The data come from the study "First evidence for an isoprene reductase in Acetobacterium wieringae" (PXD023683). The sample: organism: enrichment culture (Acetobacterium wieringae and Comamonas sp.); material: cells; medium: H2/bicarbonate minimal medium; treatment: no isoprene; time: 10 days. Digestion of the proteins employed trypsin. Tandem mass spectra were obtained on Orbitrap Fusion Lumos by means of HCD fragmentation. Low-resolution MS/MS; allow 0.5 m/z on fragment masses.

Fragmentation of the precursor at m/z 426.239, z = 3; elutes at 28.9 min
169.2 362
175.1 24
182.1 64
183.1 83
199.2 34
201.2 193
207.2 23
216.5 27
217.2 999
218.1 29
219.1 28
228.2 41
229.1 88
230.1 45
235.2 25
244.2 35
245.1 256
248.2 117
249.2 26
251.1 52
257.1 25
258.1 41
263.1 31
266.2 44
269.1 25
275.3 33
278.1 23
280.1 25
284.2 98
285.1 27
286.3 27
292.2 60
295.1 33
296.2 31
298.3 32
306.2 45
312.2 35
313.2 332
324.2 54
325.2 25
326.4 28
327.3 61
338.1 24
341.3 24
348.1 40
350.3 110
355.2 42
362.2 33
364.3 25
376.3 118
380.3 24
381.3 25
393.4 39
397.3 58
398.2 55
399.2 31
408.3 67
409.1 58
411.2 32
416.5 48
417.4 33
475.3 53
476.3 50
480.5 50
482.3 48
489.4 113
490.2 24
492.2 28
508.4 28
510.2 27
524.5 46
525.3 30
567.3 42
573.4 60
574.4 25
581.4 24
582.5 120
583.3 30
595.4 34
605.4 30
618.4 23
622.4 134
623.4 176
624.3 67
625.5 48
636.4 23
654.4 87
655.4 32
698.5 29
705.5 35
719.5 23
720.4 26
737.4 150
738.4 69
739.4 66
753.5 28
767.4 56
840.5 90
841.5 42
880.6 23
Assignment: LDAHSVSGILHK, 99%
Modifications: none
Chemical formula: C56H93N17O17
Share of listed intensity explained: 21%
Bonds covered: 10 of 11
Order taken from the database: H11-K12
Peak assignments:
y2: 284.2
y3: 397.3
y5: 567.3
y6: 654.4
y7: 753.5
y8: 840.5
y9²⁺: 489.4
y10³⁺: 350.3
y11²⁺: 582.5
b2: 229.1
b6: 623.4
b8: 767.4
b9: 880.6
a2: 201.2
b6+i: 624.3
y6+i: 655.4
y8+i: 841.5